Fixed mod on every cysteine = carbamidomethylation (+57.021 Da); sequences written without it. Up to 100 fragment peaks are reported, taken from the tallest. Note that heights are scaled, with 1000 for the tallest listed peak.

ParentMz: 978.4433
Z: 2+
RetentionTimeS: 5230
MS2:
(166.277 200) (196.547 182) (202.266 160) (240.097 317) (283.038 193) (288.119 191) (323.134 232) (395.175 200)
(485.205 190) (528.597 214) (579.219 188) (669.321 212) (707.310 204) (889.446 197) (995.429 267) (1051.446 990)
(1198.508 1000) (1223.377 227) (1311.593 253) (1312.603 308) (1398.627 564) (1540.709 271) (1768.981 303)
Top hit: SAEQAASLFGASEMESQGR, 90%
Modified residues: none
Molecular formula: C79H126N24O32S
Calculated mass: 1954.8691 Da
Intensity explained: 54%
Residues the ladder does not order: S1-E3, G10-E13, M14-R19
Annotated peaks: 707.31 = y6; 1051.45 = y10; 1198.51 = y11; 1311.59 = y12; 1398.63 = y13; 1540.71 = y15; 288.12 = b3; 1312.60 = y12 iso1

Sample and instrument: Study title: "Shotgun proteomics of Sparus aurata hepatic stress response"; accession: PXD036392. Organism of origin: Sparus aurata. Proteolysis: trypsin. Source instrument: Q Exactive.